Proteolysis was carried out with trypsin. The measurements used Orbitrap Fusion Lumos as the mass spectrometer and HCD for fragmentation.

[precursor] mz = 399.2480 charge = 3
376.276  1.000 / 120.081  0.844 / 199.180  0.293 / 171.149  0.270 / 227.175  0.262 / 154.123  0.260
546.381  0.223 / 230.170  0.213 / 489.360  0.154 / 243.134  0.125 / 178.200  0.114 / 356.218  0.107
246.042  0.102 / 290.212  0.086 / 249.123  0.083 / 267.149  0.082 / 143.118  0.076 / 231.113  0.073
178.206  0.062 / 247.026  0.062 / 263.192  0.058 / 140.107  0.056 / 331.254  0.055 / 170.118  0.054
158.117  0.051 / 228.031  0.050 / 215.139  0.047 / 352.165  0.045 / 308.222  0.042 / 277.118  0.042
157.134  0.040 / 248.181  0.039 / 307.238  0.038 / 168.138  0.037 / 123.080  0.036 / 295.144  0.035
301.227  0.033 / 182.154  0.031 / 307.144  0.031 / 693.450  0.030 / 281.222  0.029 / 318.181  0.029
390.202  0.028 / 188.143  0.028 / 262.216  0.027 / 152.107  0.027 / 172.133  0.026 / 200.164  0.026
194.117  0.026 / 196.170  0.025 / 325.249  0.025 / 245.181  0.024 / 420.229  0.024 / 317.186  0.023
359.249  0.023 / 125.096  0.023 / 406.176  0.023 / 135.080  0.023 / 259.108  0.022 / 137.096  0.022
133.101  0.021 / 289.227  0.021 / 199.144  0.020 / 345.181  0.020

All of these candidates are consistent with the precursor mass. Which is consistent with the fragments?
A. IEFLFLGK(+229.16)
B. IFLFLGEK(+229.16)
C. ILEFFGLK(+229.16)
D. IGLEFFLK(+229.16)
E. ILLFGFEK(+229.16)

C
Matching the b and y ions to the spectrum gives 5 for A, 1 for B, 7 for C, 3 for D and 2 for E.

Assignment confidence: near certain, 99%
Assignments: 120.081 (Imm-F) | 199.180 (a2) | 215.139 (int. LE-CO) | 227.175 (b2) | 230.170 (intact tag) | 243.134 (int. LE) | 245.181 (y2²⁺) | 249.123 (int. EF-CO) | 259.108 (int. EF-H2O) | 267.149 (int. FF-CO) | 277.118 (int. EF) | 295.144 (int. FF) | 318.181 (int. FGL) | 352.165 (int. FFG) | 356.218 (b3) | 359.249 (y1-NH3) | 376.276 (y1) | 390.202 (int. LEF) | 489.360 (y2) | 546.381 (y3) | 693.450 (y4)